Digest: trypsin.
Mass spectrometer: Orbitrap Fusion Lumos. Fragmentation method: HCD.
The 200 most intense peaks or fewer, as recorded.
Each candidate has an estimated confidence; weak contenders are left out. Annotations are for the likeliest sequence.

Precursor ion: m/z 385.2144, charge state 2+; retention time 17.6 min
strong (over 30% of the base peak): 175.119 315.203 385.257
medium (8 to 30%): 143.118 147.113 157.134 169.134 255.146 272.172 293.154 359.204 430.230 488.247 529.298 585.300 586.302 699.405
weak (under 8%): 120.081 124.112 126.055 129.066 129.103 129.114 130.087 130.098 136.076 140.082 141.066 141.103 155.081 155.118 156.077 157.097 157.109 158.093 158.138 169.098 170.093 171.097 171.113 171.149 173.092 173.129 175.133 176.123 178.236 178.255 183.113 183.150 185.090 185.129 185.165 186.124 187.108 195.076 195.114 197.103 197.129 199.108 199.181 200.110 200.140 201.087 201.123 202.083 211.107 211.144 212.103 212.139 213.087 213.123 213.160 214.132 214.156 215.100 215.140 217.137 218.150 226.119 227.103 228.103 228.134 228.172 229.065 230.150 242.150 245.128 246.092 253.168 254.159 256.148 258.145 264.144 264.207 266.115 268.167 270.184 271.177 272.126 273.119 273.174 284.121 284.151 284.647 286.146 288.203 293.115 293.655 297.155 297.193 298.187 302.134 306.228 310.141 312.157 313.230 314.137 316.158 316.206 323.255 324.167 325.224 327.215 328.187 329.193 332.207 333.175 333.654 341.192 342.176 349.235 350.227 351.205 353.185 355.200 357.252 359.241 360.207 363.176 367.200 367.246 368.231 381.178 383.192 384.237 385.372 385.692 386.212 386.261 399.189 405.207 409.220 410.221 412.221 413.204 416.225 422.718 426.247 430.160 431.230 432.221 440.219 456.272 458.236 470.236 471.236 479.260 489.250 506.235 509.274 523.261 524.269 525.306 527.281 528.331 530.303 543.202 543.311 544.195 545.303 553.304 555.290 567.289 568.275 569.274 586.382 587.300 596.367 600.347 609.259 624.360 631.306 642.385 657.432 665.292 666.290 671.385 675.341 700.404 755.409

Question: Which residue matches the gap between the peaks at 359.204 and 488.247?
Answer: That is a gap of 129.043, so it matches glutamate (E) (residue mass 129.043).

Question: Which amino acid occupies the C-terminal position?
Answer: R, that is, arginine.

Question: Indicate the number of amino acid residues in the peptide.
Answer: 7 residues long.

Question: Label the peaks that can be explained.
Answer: y1 = 175.12; y2 = 272.17; y3 = 359.20; y4 = 488.25; y5 = 585.30; y5^2 = 293.15; b2 = 185.13; y1-18 = 157.11; y1-17 = 158.09; y2-17 = 255.15; y3-18 = 341.19; y3-17 = 342.18; y4-18 = 470.24; y5-18 = 567.29; y5-17 = 568.28; y5-18^2 = 284.15; a2 = 157.13; internal PES = 314.14; imm(R) = 129.11; a2 M+1 = 158.14; y1 M+1 = 176.12; y2-17 M+1 = 256.15; y2 M+1 = 273.17; y5^2 M+1 = 293.66; y3 M+1 = 360.21; y4-18 M+1 = 471.24; y4 M+1 = 489.25; y5-17 M+1 = 569.27; y5 M+1 = 586.30; y5 M+2 = 587.30

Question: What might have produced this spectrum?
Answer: ALPESPR (95%)
Likely co-fragmented peptide: AGIVDPAK/2 at m/z 385.72, with b2 = 129.07; y1 = 147.11; y2 = 218.15; b3 = 242.15; y3 = 315.20; y4 = 430.23; y5 = 529.30; y6 = 642.39; y7 = 699.41